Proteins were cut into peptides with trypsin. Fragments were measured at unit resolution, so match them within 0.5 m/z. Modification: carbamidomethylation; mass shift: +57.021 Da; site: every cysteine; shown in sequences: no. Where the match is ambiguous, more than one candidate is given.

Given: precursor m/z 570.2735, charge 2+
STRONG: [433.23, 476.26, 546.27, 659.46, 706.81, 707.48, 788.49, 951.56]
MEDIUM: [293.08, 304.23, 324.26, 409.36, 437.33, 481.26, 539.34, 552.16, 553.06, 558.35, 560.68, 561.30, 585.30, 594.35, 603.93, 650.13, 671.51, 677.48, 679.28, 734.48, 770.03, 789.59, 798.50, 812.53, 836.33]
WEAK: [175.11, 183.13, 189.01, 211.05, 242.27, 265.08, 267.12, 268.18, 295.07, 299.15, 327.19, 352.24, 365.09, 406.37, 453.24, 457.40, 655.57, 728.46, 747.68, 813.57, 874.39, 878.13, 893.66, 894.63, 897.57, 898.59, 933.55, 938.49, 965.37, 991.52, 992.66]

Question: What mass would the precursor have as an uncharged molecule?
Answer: Computed: 1138.532 Da. Method: (m/z − 1.00728) × 2.

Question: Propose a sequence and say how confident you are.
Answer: GMYEIIEER
Confidence: 99%

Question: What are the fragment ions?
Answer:
| m/z | ion |
|---|---|
| 175.11 | y(1) |
| 189.01 | b(2) |
| 304.23 | y(2) |
| 324.26 | a(3) |
| 352.24 | b(3) |
| 433.23 | y(3) |
| 453.24 | a(4) |
| 476.26 | y(7)^2 |
| 481.26 | b(4) |
| 546.27 | y(4) |
| 561.30 | parent-H2O^2 |
| 594.35 | b(5) |
| 659.46 | y(5) |
| 707.48 | b(6) |
| 788.49 | y(6) |
| 789.59 | y(6)+i |
| 836.33 | b(7) |
| 933.55 | y(7)-H2O |
| 951.56 | y(7) |
| 965.37 | b(8) |

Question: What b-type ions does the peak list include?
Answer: b2, b3, b4, b5, b6, b7 and b8.